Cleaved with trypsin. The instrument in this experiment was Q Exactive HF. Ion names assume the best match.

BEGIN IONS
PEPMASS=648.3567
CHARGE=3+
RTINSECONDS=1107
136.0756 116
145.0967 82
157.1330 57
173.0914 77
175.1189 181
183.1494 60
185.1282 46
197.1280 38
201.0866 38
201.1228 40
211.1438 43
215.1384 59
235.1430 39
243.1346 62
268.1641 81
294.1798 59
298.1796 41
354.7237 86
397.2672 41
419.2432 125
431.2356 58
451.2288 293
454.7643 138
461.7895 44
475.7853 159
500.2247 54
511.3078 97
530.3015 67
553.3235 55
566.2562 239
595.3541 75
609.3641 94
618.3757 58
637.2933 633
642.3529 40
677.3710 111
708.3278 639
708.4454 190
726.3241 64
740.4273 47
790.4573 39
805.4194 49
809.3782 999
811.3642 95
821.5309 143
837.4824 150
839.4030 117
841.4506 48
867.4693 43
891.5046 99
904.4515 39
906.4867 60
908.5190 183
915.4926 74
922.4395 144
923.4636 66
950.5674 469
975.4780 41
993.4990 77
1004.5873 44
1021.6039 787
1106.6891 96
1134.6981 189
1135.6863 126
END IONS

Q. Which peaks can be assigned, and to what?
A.
m/z 175.12: y1
m/z 451.23: y3
m/z 566.26: y4
m/z 637.29: y5
m/z 708.33: y6
m/z 809.38: y7
m/z 993.50: y9
m/z 915.49: y16++
m/z 211.14: b2
m/z 708.45: b6
m/z 354.72: b6++
m/z 821.53: b7
m/z 950.57: b8
m/z 475.79: b8++
m/z 1021.60: b9
m/z 511.31: b9++
m/z 1134.70: b10
m/z 618.38: b11++
m/z 904.45: y8-H2O
m/z 906.49: y16-H2O++
m/z 609.36: b11-H2O++
m/z 183.15: a2
m/z 1106.69: a10
m/z 642.35: prec-H2O+++
m/z 145.10: int(TA-CO)
m/z 157.13: int(AL-CO)
m/z 173.09: int(TA)
m/z 185.13: int(AL)
m/z 197.13: int(LT-H2O)
m/z 201.09: int(EA)
m/z 215.14: int(LT)
m/z 243.13: int(EL)
m/z 595.35: int(PIRVE)

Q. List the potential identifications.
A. LPIRVELEALTAADFER
Certainty: secure, 99%
Could also be: none found

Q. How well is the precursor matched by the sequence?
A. From the calculated m/z, 648.3581, an error of -2.1 ppm follows.